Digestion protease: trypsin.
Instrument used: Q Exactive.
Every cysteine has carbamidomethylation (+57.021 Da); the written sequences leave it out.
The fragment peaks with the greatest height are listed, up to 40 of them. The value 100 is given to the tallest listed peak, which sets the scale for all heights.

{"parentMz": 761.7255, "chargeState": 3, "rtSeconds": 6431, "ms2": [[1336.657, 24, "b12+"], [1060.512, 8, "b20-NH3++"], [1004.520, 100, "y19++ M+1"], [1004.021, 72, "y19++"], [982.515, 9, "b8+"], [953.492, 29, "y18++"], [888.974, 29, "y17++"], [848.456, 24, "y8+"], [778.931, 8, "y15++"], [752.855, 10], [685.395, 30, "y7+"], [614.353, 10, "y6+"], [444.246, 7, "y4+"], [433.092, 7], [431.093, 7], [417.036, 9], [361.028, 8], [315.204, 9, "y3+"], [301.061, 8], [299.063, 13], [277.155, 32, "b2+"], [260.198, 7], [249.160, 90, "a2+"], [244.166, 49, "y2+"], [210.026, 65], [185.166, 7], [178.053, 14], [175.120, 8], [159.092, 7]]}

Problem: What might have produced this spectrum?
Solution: LYTEGYRVPAGEVYAAVEAPK (99%)

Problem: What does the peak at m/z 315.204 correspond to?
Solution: m/z 315.204, ion y3+, the last 3 residues (APK), charge 1+.